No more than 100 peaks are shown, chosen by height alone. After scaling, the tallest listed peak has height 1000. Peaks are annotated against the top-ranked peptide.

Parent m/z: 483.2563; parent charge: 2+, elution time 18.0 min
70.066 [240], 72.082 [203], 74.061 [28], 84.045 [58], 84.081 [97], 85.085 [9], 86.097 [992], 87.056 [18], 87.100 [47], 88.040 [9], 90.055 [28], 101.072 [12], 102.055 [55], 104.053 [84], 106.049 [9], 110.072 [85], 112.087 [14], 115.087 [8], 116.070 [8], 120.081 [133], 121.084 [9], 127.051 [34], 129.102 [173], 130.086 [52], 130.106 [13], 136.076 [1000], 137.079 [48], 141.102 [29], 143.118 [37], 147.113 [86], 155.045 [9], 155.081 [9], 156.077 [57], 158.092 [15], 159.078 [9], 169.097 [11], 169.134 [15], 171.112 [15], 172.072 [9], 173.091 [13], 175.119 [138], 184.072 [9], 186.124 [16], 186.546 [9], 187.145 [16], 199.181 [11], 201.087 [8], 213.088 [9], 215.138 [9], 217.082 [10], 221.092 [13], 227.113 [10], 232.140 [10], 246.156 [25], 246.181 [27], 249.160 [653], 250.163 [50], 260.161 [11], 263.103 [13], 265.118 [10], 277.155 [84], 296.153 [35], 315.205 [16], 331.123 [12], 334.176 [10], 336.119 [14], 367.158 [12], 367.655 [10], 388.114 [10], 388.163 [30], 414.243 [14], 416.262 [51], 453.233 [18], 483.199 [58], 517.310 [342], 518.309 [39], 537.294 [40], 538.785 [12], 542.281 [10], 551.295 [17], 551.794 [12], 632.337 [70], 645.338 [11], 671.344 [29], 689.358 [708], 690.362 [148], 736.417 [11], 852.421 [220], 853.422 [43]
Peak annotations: 175.119 [y1+ +R]; 246.156 [y2+ +A]; 416.262 [y4+ +GI]; 517.310 [y5+ +T]; 632.337 [y6+ +D]; 689.358 [y7+ +G]; 852.421 [y8+ +Y]; 277.155 [b2+ +LY]; 334.176 [b3+ +G]; 158.092 [y1-NH3+]; 671.344 [y7-H2O+]; 249.160 [a2+]; 143.118 [int GI-CO]; 159.078 [int TG]; 171.112 [int GI]; 217.082 [int DT]; 221.092 [int YG]; 331.123 [int GDTG]; 336.119 [int YGD]; 74.061 [immonium T]; 86.097 [immonium L/I]; 88.040 [immonium D]; 112.087 [immonium R-NH3]; 136.076 [immonium Y]; 87.100 [immonium L/I isotope]; 137.079 [immonium Y isotope]; 250.163 [a2+ isotope]; 518.309 [y5+ isotope]; 690.362 [y7+ isotope]; 853.422 [y8+ isotope]
Proposed sequence: LYGDTGIAR (0.99)
Bond coverage: 7 of 8
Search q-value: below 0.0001
Precursor neutral mass: 964.498 Da

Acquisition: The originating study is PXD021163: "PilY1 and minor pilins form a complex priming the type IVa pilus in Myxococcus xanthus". The sample was sourced from Myxococcus xanthus DK 1622. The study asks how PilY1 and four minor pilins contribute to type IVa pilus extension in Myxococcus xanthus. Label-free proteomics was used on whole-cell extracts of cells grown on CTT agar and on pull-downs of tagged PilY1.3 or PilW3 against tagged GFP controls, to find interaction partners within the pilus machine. The sample: strain: DK1622 derivative. Proteins were cut into peptides with trypsin. Analysis was carried out on Q Exactive.